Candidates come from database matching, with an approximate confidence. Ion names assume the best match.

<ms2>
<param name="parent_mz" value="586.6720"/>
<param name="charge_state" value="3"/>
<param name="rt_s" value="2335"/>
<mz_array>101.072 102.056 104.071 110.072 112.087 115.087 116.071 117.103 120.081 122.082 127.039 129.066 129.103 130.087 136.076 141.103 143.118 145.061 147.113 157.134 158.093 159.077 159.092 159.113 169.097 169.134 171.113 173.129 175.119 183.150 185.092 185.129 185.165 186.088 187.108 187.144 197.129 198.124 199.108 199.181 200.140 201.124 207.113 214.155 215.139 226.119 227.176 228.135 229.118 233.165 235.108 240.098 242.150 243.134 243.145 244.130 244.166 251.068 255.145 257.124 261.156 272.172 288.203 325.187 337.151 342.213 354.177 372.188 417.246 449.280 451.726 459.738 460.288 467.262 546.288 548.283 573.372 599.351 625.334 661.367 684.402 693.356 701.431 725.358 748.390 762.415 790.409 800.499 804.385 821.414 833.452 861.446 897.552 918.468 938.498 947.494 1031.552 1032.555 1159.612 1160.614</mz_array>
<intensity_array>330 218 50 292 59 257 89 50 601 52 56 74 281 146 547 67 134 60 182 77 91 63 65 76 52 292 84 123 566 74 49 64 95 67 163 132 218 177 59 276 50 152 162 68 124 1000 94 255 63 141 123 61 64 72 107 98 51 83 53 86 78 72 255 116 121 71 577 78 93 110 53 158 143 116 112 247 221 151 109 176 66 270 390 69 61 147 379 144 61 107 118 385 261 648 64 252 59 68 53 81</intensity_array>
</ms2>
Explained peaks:
y1	175.119
y3	460.288
y4	573.372
y5	701.431
y6	800.499
y7	897.552
y7++	449.280
b4	548.283
b5	661.367
b6	790.409
b7	861.446
y1-NH3	158.093
y5-NH3	684.402
a6	762.415
a7	833.452
int(PVQ)	325.187
imm. Q	101.072
imm. E	102.056
imm. R-NH3	112.087
imm. Y	136.076
Best match: RYIDLEAPVQIVK[Carboxymethyl]R - more likely than not, 75%
Observed mass: 1756.994 Da

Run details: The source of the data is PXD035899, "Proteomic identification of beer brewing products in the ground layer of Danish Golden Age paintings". Proteins were digested with trypsin. Acquired on Q Exactive HF with HCD.